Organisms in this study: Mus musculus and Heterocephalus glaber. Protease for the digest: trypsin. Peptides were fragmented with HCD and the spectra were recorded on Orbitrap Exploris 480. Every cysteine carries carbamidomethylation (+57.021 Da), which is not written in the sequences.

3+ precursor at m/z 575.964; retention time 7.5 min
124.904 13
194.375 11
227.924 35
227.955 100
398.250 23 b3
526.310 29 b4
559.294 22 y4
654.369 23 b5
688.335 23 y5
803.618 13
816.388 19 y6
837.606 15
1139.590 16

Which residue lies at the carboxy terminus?
Arginine, R.

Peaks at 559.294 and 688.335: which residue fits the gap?
The gap comes to 129.041. The residue that fits is glutamate (E), residue mass 129.043.

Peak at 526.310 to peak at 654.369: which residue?
The residue matching the gap of 128.059 is glutamine (Q), residue mass 128.059.

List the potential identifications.
RLQQQQQQEQQQR (confident)